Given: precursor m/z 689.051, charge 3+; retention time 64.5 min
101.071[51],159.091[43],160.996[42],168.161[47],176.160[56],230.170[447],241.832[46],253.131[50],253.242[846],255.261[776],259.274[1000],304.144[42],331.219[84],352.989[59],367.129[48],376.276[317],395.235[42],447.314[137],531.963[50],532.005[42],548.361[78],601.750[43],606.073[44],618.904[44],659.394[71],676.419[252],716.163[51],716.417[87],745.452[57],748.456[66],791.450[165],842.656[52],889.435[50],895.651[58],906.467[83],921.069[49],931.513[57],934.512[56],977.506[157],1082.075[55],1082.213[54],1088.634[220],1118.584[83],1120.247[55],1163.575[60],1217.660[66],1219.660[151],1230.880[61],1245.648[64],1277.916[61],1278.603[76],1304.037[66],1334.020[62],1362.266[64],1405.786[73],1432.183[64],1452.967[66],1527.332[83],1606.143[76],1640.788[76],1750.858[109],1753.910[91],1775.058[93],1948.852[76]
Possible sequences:
  (+229.16)-TK(+229.16)VDADAN(+0.98)DQTAK(+229.16) (high)
Modifications: a TMT 6/10/11-plex tag on the N-terminus, a TMT 6/10/11-plex tag on K2, deamidation on N8 and a TMT 6/10/11-plex tag on K13
Elemental formula: C79[13C]12H152N19[15N]3O31
Calculated monoisotopic mass: 2064.1307 Da
Intensity explained: 28%
Cleavages seen: 10 of 12
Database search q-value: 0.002
Observed mass: 2064.131 Da
Order not shown by the fragments: K2-V3, A5-D6
Fragment annotation: intact tag 230.170, y1 376.276, y4 676.419, b6 1088.634, y5 791.450, y7 977.506, y2 447.314, b1 331.219, y6 906.467, y3 548.361, y10 1278.603, y4-NH3 659.394, y9 1163.575, imm(Q) 101.071

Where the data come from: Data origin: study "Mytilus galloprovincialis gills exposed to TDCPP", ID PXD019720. The specimen is from Mytilus galloprovincialis. Sample conditions: run type: fraction series; material: gills; mixed conditions: control, solvent control (acetone) and TDCPP 10 µg/L at 7 and 28 days; extract: high pH reversed-phase peptide fraction; fraction: fraction 3. Digestion: trypsin. The experiment used LTQ Orbitrap Elite as its mass spectrometer.